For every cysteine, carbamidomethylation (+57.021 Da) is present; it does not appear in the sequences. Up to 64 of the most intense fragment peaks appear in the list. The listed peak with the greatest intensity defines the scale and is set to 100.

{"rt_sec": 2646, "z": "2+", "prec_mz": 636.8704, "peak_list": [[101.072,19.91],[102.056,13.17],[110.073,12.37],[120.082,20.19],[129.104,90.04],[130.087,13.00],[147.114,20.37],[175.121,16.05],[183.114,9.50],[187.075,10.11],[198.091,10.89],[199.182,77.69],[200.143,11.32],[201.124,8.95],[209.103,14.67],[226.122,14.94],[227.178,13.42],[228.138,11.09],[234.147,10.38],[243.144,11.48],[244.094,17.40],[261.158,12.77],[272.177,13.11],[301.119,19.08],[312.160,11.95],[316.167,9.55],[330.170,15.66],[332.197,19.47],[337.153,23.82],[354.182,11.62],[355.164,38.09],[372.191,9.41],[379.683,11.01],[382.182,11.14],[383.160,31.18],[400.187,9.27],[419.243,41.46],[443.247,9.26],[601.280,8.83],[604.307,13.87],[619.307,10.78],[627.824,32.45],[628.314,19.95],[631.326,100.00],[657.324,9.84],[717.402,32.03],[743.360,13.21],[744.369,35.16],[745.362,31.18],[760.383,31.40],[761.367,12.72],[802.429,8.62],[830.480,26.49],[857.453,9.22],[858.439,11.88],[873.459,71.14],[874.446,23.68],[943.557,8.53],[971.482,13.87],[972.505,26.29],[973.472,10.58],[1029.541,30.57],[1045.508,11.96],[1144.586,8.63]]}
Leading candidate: ISELILTAQER
Estimated confidence: 90%
Alternatives: none close
Monoisotopic mass: 1271.7085 Da
Intensity explained: 14%
Species: Homo sapiens
Neutral mass: 1271.726 Da
Peptide ends: one end was not made by the enzyme
Ions assigned: [(717.402, "y6"), (830.480, "y7"), (101.072, "imm Q"), (175.121, "y1"), (330.170, "b3"), (604.307, "y5"), (102.056, "imm E"), (312.160, "b3-18"), (183.114, "b2-18"), (443.247, "b4"), (201.124, "b2"), (943.557, "y8")]

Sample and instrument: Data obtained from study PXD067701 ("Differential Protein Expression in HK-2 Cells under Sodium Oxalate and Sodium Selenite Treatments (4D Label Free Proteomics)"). Derived from Homo sapiens. Experimental condition: strain: HK-2; material: cells; treatment: sodium oxalate. Digested with trypsin. Instrument used: Q Exactive. Fragmentation used: HCD.